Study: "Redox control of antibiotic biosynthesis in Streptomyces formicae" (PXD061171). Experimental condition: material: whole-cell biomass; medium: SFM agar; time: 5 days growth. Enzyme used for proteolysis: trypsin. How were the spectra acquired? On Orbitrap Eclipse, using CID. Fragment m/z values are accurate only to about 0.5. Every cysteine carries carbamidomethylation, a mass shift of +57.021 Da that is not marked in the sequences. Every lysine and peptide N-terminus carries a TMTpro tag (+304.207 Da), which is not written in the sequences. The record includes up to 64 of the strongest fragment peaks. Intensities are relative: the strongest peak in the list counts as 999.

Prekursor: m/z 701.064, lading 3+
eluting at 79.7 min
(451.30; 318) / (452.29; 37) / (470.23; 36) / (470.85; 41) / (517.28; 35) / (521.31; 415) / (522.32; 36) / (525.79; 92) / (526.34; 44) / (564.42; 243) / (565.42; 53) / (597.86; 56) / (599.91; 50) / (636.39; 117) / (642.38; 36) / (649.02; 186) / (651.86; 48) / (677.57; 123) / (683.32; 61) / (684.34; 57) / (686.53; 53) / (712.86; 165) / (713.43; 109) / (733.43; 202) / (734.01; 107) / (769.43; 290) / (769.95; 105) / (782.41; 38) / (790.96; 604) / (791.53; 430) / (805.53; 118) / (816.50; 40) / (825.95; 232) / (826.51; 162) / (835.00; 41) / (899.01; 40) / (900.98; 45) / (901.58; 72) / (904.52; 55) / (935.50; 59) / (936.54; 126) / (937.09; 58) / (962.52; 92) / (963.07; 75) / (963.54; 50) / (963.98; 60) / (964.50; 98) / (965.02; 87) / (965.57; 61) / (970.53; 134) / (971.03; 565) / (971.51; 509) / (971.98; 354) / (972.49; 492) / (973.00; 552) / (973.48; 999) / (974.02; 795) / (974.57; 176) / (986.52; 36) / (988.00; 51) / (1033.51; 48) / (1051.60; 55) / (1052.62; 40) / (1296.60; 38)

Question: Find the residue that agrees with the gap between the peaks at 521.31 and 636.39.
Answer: Observed 115.08, residue mass 115.03, matched to aspartate (D).

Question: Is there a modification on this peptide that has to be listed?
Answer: Modifications to report: none.

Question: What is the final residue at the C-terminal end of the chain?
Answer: Lysine [K].

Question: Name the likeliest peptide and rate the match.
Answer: TDDREEFVQLLK
Estimated confidence: 0.99

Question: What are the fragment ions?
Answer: 451.30 -> y1 | 452.29 -> y1+i | 521.31 -> b2 | 522.32 -> b2+i | 525.79 -> b6²⁺ | 564.42 -> y2 | 565.42 -> y2+i | 636.39 -> b3 | 649.02 -> b8²⁺ | 677.57 -> y3 | 712.86 -> b9²⁺ | 733.43 -> y9²⁺ | 769.43 -> b10²⁺ | 790.96 -> y10²⁺ | 805.53 -> y4 | 825.95 -> b11²⁺ | 1033.51 -> b6-NH3 | 1051.60 -> y6 | 1052.62 -> y6+i | 1296.60 -> b8